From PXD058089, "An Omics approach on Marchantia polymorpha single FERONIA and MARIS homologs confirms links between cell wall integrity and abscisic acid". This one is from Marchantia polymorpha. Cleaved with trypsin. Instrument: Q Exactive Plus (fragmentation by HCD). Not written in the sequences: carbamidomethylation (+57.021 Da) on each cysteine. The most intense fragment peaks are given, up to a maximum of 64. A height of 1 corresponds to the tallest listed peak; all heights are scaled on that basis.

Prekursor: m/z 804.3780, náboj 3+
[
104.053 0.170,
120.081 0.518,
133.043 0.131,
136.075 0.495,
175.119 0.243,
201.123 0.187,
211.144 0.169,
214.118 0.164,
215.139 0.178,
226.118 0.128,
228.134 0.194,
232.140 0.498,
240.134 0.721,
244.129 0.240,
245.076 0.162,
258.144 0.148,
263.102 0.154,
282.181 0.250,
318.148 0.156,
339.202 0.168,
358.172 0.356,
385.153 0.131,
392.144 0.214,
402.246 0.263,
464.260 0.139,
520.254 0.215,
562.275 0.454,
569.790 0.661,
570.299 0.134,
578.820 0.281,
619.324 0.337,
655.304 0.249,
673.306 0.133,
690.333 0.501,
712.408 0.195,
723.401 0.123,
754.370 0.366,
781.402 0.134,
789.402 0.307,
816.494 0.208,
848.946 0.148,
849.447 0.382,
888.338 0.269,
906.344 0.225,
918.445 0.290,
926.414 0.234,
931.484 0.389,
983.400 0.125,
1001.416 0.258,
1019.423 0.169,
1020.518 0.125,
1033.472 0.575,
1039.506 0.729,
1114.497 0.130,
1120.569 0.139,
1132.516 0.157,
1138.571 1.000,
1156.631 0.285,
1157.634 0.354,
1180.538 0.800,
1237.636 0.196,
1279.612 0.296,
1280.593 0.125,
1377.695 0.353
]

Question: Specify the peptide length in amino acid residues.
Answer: Peptide length = 21 residues.

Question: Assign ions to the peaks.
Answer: 120.081 (imm. F), 133.043 (imm. C(cam)), 175.119 (y(1)), 215.139 (a(2)), 228.134 (int(GLG)), 232.140 (y(2)), 385.153 (b(3)-H2O), 392.144 (int(FDE)), 402.246 (y(4)), 562.275 (y(5)), 673.306 (y(6)-NH3), 690.333 (y(6)), 789.402 (y(7)), 888.338 (b(8)-H2O), 906.344 (b(8)), 918.445 (y(8)), 1001.416 (b(9)-H2O), 1033.472 (y(9)), 1114.497 (b(10)-H2O), 1132.516 (b(10)), 1180.538 (y(10)), 1279.612 (y(11))

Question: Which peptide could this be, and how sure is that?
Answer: ELCDETGTILVFDEVQCGLGR
Match confidence: very strong
Also possible: nothing close
Likely also present: GLM[+15.9949]PLAIPLSENPQDGSVTALLR, 3+, precursor 803.44. Ions: 318.148 (b(3)), 712.408 (b(7)), 816.494 (y(8)), 1156.631 (y(11))